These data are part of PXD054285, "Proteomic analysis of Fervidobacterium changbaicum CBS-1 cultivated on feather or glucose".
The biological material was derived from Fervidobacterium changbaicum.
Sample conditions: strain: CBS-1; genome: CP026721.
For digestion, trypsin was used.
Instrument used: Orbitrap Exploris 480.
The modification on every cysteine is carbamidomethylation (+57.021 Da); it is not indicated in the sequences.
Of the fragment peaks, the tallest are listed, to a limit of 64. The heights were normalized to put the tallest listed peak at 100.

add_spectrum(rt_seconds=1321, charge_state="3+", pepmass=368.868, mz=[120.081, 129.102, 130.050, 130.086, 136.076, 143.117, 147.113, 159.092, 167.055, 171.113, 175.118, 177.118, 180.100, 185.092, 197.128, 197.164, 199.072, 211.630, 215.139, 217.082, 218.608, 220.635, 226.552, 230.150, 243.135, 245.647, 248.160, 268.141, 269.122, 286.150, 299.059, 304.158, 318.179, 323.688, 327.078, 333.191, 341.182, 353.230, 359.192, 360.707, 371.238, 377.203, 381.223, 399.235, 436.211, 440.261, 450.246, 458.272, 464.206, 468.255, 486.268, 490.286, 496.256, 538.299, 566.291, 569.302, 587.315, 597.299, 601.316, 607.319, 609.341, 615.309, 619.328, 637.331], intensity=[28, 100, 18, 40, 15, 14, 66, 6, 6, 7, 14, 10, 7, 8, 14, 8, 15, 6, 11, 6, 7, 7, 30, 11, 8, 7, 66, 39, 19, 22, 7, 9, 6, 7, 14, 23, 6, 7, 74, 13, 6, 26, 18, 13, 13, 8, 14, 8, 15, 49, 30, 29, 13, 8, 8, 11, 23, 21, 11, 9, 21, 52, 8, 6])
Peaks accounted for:
mz,ion
147.113,y_1 +K
248.160,y_2 +T
377.203,y_3 +E
490.286,y_4 +L
245.647,y_4++
619.328,y_5 +E
286.150,b_2 +ER
399.235,b_3 +L
486.268,b_4 +S
615.309,b_5 +E
129.102,y_1-H2O
130.086,y_1-NH3
230.150,y_2-H2O
359.192,y_3-H2O
180.100,y_3-H2O++
601.316,y_5-H2O
268.141,b_2-H2O
269.122,b_2-NH3
381.223,b_3-H2O
468.255,b_4-H2O
597.299,b_5-H2O
371.238,a_3
458.272,a_4
587.315,a_5
199.072,internal SE-H2O
215.139,internal EL-CO
217.082,internal SE
243.135,internal EL
Putative IDs:
1. ERLSELETK - almost certain
Modified residues: none; Bonds covered: 7 of 8; From protein: Uncharacterized protein (CBS1_07115, A0ABX5QTR5); Taxon: Fervidobacterium changbaicum; Precursor neutral mass: 1103.582 Da; Termini: one end was not made by the enzyme; Order not fixed by the main ion series: E1-R2